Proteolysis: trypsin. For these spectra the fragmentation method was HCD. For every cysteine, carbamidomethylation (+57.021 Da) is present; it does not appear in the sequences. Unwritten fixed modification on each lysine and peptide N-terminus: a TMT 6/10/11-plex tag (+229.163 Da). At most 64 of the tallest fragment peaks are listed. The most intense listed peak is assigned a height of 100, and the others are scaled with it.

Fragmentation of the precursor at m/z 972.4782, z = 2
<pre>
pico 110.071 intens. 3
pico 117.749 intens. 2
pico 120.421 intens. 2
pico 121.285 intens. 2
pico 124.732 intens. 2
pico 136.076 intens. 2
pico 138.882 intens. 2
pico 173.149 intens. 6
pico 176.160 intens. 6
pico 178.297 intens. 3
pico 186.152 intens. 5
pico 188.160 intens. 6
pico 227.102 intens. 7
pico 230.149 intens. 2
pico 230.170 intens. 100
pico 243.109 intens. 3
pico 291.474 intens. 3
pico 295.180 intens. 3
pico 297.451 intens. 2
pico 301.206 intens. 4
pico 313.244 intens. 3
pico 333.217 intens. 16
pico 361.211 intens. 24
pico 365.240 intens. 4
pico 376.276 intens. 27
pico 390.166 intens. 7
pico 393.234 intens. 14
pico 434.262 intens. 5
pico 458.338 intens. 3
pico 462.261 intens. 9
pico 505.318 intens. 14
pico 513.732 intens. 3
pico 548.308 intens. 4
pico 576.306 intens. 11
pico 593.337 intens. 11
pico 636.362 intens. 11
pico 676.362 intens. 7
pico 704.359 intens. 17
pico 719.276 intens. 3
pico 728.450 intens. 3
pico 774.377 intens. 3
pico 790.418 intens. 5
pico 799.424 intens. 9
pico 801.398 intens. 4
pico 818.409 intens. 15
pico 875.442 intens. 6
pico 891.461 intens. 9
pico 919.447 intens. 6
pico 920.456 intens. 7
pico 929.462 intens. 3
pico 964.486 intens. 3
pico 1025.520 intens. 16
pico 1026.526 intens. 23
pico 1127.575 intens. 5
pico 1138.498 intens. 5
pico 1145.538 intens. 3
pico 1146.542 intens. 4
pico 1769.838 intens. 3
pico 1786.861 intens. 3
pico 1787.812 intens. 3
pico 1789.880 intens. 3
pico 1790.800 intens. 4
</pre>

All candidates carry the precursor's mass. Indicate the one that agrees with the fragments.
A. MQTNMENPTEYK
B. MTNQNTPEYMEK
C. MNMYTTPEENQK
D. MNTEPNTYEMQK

Candidate B. Matched ions (b and y): 3 for A, 12 for B, 2 for C and 3 for D.

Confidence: 99%
Fragment ions:
| m/z | ion |
|---|---|
| 136.076 | Imm-Y |
| 230.170 | whole tag |
| 333.217 | a1 |
| 361.211 | b1 |
| 376.276 | y1 |
| 390.166 | PEY internal |
| 434.262 | a2 |
| 462.261 | b2 |
| 505.318 | y2 |
| 548.308 | a3 |
| 576.306 | b3 |
| 636.362 | y3 |
| 676.362 | a4 |
| 704.359 | b4 |
| 799.424 | y4 |
| 818.409 | b5 |
| 891.461 | a6 |
| 919.447 | b6 |
| 1025.520 | y6 |
| 1145.538 | b8 |
| 1146.542 | b8+i |